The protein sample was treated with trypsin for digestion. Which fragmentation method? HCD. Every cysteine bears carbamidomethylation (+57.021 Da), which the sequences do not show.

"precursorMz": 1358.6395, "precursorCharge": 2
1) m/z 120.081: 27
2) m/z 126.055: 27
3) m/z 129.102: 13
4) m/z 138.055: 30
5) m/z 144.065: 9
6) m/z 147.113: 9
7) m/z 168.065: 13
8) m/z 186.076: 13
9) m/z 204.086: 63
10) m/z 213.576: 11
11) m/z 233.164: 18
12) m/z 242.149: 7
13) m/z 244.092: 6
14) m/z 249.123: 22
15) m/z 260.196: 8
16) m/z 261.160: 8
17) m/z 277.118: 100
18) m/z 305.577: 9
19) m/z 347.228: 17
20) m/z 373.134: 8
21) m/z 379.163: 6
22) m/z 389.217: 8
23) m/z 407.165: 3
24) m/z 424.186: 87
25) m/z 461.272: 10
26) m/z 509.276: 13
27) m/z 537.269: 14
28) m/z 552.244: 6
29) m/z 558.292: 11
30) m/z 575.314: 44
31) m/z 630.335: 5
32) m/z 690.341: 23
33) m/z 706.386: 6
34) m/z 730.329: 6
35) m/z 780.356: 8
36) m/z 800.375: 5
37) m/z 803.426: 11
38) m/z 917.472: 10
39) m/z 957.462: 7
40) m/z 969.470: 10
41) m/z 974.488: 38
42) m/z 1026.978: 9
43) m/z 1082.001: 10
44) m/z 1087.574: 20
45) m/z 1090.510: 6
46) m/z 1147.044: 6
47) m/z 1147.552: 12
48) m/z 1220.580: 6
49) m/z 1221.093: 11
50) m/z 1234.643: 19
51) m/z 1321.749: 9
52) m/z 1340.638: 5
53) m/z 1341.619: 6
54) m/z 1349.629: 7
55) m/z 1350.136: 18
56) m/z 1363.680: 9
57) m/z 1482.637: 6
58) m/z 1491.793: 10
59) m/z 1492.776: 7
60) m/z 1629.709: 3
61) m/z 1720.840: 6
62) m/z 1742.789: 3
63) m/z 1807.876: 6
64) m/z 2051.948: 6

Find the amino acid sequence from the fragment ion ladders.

The neutral mass calculated from the precursor m/z 1358.6395 and charge 2+ is 2715.264 Da.

For the y series, read from the C-terminus and start from water plus a proton (19.018):
y1 147.113: +128.095 = K
y2 260.196: +113.083 = L/I
y3 347.228: +87.032 = S
y4 461.272: +114.044 = N
y5 575.314: +114.042 = N
y6 690.341: +115.027 = D
y7 803.426: +113.085 = L/I
y8 917.472: +114.046 = N
y9 974.488: +57.016 = G
y10 1087.574: +113.086 = L/I
y11 1234.643: +147.069 = F
y12 1363.680: +129.037 = E
y ion 1720.840: +357.160 = a stretch of undetermined residues
y ion 1807.876: +87.036 = S
y ion 2051.948: +244.072 = a gap consistent with D + E, or M(+15.99) + P
Mass difference, last y ion to MH+: 664.32 = a stretch of undetermined residues

b ions in order from the N-terminus, measured from a proton (1.007):
b2 277.118: +276.111 = a gap consistent with E + F
b3 424.186: +147.068 = F
b4 537.269: +113.083 = L/I
b6 780.356: +243.087 = a gap consistent with D + Q, or E + N, or G + W
b ion 1482.637: +702.281 = a stretch of undetermined residues
b ion 1629.709: +147.072 = F
b ion 1742.789: +113.080 = L/I

The complement of y 2051.948 lies 128.06 from b 537.269: Q
The complement of y 2051.948 lies 115.02 from b 780.356: D
The complement of y 1807.876 lies 129.05 from b 780.356: E

Result: [276.111]FLQDES[357.160]EFLGNLDNNSLK, incomplete where a mass is shown. Mass does not tell L from I, so L stands for either.

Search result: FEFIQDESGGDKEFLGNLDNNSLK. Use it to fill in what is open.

FE weighs 276.111, for the gap of 276.111.
GGDK weighs 357.165, for the gap of 357.160.
The peptide's calculated mass is 2715.266 Da.

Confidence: 0.99
Marked peaks:
ion	m/z
b2	277.118
b3	424.186
y5	575.314
y9	974.488
immonium F	120.081
y6	690.341
a2	249.123
y10	1087.574
y11	1234.643
internal FI-28	233.164
prec-17^2	1350.136
y3	347.228
b4	537.269
y1-18	129.102
a4	509.276
y21^2 13C	1147.552
y22^2 13C	1221.093
y7	803.426
y5-17	558.292
y8	917.472
y4	461.272
y20-17^2	1082.001
y12	1363.680
y1	147.113
y2	260.196
b6	780.356
internal QDE	373.134
internal FI	261.160
internal FIQ	389.217
internal IQ	242.149
prec-18^2	1349.629
internal QD	244.092
y17	1807.876
y22^2	1220.580
y16	1720.840
y20^2	1090.510
y19	2051.948
y21^2	1147.044
b13	1482.637
b14	1629.709
b15	1742.789